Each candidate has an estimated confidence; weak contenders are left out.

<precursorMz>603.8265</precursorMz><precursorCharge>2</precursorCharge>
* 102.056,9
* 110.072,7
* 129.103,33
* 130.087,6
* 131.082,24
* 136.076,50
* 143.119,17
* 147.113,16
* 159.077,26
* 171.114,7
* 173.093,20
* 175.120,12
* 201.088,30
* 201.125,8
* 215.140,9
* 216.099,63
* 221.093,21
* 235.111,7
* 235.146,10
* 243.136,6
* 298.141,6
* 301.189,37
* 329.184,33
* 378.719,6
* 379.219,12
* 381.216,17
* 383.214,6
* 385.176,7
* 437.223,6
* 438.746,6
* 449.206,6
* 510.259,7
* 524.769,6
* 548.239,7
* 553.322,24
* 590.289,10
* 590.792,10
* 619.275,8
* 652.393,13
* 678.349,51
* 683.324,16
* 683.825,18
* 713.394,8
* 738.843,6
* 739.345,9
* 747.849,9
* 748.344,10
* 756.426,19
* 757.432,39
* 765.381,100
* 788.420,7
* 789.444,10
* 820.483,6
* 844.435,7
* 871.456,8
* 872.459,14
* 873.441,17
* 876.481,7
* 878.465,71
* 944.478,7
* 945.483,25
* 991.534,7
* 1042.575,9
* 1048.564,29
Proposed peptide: SAGLISPAEYAK [0.99]
PTMs: none; Molecular formula: C54H87N13O18; Calculated monoisotopic mass: 1205.6292 Da; Precursor error: +7.7 ppm; Intensity explained: 56%; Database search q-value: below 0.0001; Source protein: Penicillin-binding protein 1A (DEACI_2858, A0A8S0Y3L3); Protein positions: 248-259
Peak annotations: y1 147.113, y3 381.216, y4 510.259, y6 678.349, y7 765.381, y8 878.465, y10 1048.564, b2 159.077, b3 216.099, b4 329.184, y1-H2O 129.103, y1-NH3 130.087, y2-NH3 201.125, a2 131.082, a4 301.189, internal GL-CO 143.119, internal GL 171.114, internal YA 235.111, internal PAE 298.141, internal SPAE 385.176, imm. E 102.056, imm. Y 136.076
Likely interfering peptide: AEIEGEMGDSHVGLHAR (3+), giving y1 175.120, b2 201.088, y3 383.214, y5 553.322, y6 652.393, y8 876.481

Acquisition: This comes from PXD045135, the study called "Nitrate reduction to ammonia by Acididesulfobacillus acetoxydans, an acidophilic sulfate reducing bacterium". The sample derives from Acididesulfobacillus acetoxydans. Experimental condition: strain: DSM 29876; material: cells; medium: anoxic basal medium with glycerol and yeast extract; time: mid-exponential phase; treatment: nitrate as electron acceptor (20 mM nitrate). Digestion: trypsin. Instrument = Orbitrap Exploris 480; fragmentation = HCD.